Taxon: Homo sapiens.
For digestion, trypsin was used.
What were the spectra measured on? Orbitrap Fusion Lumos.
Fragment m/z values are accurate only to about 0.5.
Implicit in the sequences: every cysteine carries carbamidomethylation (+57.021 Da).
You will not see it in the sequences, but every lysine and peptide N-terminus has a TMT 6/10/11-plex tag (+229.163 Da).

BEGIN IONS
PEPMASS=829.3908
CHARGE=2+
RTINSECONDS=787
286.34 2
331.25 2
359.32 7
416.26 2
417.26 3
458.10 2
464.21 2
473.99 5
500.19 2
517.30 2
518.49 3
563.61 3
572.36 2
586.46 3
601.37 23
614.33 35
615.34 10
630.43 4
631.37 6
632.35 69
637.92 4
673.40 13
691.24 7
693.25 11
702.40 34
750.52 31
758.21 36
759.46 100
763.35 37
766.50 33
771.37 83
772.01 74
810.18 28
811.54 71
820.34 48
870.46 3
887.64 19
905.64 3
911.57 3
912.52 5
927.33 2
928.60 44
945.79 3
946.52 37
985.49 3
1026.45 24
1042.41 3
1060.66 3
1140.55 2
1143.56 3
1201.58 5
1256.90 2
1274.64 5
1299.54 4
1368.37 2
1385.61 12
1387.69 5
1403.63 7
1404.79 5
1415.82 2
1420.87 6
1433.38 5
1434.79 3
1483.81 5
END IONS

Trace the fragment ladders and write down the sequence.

The precursor at m/z 829.3908, charge 2+, has a neutral mass of 1656.767 Da.

With water plus a proton (19.018) as the starting point, the y ladder from the C-terminus reads:
y? 417.26: +398.24 = a gap of unknown composition
y? 518.49: +101.23 = T
y? 632.35: +113.86 = N
y? 985.49: +353.14 = a gap of unknown composition
y? 1299.54: +314.05 = maybe Q + W; order not shown
From the end of the y ladder to the whole peptide (MH+): 358.23 = E with the terminal +229.16

Starting from a proton (1.007), the b series reads from the N-terminus:
b1 359.32: +358.31 = E with the terminal +229.16
b2 416.26: +56.94 = G
b3 517.30: +101.04 = T
b4 673.40: +156.10 = R
b6 911.57: +238.17 = maybe H + T; order not shown
b7 1026.45: +114.88 = D
b8 1140.55: +114.10 = N
b? 1483.81: +343.26 = a gap of unknown composition
MH+ minus water minus the last b ion: 155.95 = R

The complement of y 417.26 lies 242.29 from b 1483.81: maybe E + L/I, or N + Q; order not shown

The steps fix EGTR{238.17}DNT{242.29}R, where a mass stands for residues that they leave open.

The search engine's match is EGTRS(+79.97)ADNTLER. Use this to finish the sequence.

The gap of 238.17 is S(+79.97)A, calculated 238.035.
The gap of 242.29 is LE, calculated 242.127.
The whole peptide comes to 1656.767 Da, against 1656.767 measured.

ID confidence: 0.98
Identified fragments:
- a1, 331.25
- b1, 359.32
- b2, 416.26
- y3, 417.26
- b3, 517.30
- y4, 518.49
- y11-98^2+, 601.37
- y5-18, 614.33
- y5, 632.35
- b4, 673.40
- b11-98^2+, 693.25
- parent-18^2+, 820.34
- y8-98, 887.64
- b6, 911.57
- b7-98, 928.60
- y8, 985.49
- b7, 1026.45
- b8-98, 1042.41
- b8, 1140.55
- b9-98, 1143.56
- y11-98, 1201.58
- y11, 1299.54
- b11-98, 1385.61
- b11, 1483.81